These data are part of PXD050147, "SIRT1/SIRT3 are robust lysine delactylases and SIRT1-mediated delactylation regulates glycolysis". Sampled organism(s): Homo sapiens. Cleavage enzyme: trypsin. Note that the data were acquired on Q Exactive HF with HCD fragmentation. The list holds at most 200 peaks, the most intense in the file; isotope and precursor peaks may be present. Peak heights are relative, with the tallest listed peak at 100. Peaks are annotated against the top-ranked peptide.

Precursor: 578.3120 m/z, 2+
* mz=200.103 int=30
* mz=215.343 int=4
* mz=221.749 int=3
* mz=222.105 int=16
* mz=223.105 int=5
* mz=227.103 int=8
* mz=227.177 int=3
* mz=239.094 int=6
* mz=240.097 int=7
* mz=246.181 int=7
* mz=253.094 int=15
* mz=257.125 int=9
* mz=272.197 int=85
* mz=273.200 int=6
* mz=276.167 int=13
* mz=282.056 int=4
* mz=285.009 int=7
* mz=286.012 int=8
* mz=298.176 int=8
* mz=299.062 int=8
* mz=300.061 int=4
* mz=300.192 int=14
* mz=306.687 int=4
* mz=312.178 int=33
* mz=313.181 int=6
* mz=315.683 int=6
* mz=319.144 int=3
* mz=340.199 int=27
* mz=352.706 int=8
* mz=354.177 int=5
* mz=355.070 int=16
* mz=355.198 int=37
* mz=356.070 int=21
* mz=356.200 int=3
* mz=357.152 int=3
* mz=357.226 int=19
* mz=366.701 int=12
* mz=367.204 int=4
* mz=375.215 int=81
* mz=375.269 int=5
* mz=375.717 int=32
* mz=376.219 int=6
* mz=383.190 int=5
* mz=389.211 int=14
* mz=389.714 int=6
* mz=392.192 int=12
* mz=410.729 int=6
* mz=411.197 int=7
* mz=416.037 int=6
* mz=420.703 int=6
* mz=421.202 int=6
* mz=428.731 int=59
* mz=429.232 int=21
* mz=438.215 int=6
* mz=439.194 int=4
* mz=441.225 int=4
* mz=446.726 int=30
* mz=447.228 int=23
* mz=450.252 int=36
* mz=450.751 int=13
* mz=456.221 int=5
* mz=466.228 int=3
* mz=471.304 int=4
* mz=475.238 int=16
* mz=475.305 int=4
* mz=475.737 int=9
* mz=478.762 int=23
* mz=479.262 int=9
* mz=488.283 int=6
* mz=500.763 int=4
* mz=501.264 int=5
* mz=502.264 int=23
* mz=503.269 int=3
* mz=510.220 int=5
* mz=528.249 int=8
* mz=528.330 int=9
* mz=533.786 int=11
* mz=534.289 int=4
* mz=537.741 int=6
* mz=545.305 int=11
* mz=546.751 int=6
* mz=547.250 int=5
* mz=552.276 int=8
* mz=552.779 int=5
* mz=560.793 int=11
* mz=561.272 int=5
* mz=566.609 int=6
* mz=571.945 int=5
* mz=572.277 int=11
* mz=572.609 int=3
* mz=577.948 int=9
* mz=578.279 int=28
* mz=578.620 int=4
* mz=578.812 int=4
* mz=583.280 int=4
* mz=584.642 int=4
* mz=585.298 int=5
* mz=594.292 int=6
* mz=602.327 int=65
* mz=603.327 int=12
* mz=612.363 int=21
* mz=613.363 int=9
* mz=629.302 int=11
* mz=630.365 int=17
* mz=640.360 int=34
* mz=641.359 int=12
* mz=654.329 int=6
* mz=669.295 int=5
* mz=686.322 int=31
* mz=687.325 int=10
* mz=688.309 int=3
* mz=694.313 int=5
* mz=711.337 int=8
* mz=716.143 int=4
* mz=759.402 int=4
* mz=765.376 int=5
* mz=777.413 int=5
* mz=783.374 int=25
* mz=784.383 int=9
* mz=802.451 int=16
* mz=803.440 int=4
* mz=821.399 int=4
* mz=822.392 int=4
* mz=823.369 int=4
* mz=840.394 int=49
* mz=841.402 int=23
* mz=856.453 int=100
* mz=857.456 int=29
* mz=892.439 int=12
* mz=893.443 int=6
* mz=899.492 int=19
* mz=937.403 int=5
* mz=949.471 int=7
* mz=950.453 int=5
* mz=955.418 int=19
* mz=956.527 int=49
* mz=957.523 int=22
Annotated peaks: 200.103 [b2] | 240.097 [b3-NH3] | 246.181 [y2] | 257.125 [b3] | 300.192 [y3-NH3] | 354.177 [b4] | 355.198 [internal-GPK[+72.0211]] | 356.200 [internal-GPK[+72.0211] iso1] | 411.197 [b9-H2O++] | 450.252 [y9++] | 450.751 [y9++ iso1] | 478.762 [y10++] | 479.262 [y10++ iso1] | 488.283 [y5] | 545.305 [y6] | 585.298 [y7-NH3] | 594.292 [b6-NH3] | 602.327 [y7] | 603.327 [y7 iso1] | 802.451 [y8] | 821.399 [b9-H2O] | 899.492 [y9]
Likeliest peptide: AQGPK[+72.0211]GGGNAVK - leaning, 75%
Neutral mass: 1154.609 Da